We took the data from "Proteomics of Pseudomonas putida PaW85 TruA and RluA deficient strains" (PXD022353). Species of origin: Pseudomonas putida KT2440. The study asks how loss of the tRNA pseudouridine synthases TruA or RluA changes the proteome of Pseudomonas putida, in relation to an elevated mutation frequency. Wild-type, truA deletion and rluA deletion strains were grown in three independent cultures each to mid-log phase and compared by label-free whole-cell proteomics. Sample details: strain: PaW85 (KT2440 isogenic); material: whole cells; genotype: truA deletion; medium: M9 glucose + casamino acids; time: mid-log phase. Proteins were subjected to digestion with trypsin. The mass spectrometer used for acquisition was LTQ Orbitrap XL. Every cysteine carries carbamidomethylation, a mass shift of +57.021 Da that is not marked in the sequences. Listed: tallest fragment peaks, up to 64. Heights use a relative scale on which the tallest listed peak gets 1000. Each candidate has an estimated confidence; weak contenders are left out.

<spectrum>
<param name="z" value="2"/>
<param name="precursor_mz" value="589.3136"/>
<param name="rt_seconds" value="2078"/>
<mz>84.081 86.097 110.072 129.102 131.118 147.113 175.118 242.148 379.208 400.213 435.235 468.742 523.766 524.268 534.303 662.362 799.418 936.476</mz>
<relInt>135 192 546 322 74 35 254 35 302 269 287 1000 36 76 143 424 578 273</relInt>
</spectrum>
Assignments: 175.118 is y1 +R, 435.235 is y3 +PY, 534.303 is y4 +V, 662.362 is y5 +Q, 799.418 is y6 +H, 400.213 is y6++, 936.476 is y7 +H, 468.742 is y7++, 242.148 is b2 +LQ, 379.208 is b3 +H, 86.097 is imm(L/I), 110.072 is imm(H)
Candidate: LQHHQVPYR
Conf.: very high, 99%
Formula: C53H80N18O13 | Theoretical neutral mass: 1176.6152 Da | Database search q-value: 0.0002 | From protein: ATP-dependent DNA helicase Rep (rep, Q88CB7) | Location: 362-370 | Organism: Pseudomonas putida | Neutral mass: 1176.613 Da